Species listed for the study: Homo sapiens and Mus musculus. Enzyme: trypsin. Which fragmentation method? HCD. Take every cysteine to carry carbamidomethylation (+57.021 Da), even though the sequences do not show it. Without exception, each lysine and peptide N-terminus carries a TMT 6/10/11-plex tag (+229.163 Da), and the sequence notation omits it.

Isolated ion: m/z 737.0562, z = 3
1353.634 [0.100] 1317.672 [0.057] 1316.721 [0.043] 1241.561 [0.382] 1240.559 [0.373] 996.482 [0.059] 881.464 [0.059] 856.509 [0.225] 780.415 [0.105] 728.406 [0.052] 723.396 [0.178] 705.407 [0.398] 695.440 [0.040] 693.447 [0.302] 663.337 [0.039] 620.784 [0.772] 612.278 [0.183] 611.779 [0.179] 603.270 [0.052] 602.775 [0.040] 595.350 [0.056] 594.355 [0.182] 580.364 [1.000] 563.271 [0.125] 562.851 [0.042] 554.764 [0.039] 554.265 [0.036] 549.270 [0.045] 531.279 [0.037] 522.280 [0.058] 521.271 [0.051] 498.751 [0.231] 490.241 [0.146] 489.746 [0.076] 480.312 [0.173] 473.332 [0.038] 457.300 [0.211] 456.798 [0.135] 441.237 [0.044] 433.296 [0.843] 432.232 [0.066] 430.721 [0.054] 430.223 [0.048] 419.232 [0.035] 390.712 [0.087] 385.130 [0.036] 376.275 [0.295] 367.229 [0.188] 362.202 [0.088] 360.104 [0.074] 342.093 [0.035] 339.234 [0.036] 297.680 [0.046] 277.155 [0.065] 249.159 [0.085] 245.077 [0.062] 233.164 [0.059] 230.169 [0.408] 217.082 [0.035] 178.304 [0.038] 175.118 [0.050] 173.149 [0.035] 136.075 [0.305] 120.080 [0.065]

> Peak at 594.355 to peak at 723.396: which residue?
The spacing comes out at 129.041. That corresponds to glutamate (E), residue mass 129.043.

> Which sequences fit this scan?
#1 HLNEGTDEDIYLFGK	99%

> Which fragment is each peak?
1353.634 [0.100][b10+] 1317.672 [0.057][none] 1316.721 [0.043][none] 1241.561 [0.382][b9+ 13C] 1240.559 [0.373][b9+] 996.482 [0.059][none] 881.464 [0.059][b6+] 856.509 [0.225][y5+] 780.415 [0.105][b5+] 728.406 [0.052][none] 723.396 [0.178][b4+] 705.407 [0.398][none] 695.440 [0.040][none] 693.447 [0.302][y4+] 663.337 [0.039][none] 620.784 [0.772][b9++] 612.278 [0.183][b9-H2O++ 13C] 611.779 [0.179][b9-H2O++] 603.270 [0.052][none] 602.775 [0.040][none] 595.350 [0.056][none] 594.355 [0.182][b3+] 580.364 [1.000][y3+] 563.271 [0.125][b8++] 562.851 [0.042][none] 554.764 [0.039][b8-H2O++ 13C] 554.265 [0.036][b8-H2O++] 549.270 [0.045][none] 531.279 [0.037][none] 522.280 [0.058][none] 521.271 [0.051][none] 498.751 [0.231][b7++] 490.241 [0.146][b7-NH3++] 489.746 [0.076][b7-H2O++] 480.312 [0.173][b2+] 473.332 [0.038][none] 457.300 [0.211][none] 456.798 [0.135][none] 441.237 [0.044][b6++] 433.296 [0.843][y2+] 432.232 [0.066][b6-H2O++] 430.721 [0.054][none] 430.223 [0.048][none] 419.232 [0.035][none] 390.712 [0.087][b5++] 385.130 [0.036][none] 376.275 [0.295][y1+] 367.229 [0.188][b1+] 362.202 [0.088][b4++] 360.104 [0.074][DED internal] 342.093 [0.035][DED-H2O internal] 339.234 [0.036][a1+] 297.680 [0.046][b3++] 277.155 [0.065][IY internal] 249.159 [0.085][IY-CO internal] 245.077 [0.062][DE internal] 233.164 [0.059][none] 230.169 [0.408][intact tag] 217.082 [0.035][TD internal] 178.304 [0.038][none] 175.118 [0.050][none] 173.149 [0.035][none] 136.075 [0.305][imm Y] 120.080 [0.065][imm F]

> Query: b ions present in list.
b1, b2, b3, b4, b5, b6, b7, b8, b9 and b10.

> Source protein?
Beta-galactoside alpha-2,6-sialyltransferase 1 (St6gal1, Q64685, Mus musculus), residues 378 to 392.

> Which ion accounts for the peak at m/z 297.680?
mz=297.680; ion=b3++; description=the first 3 residues (HLN), charge 2+

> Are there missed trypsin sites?
Count: 0.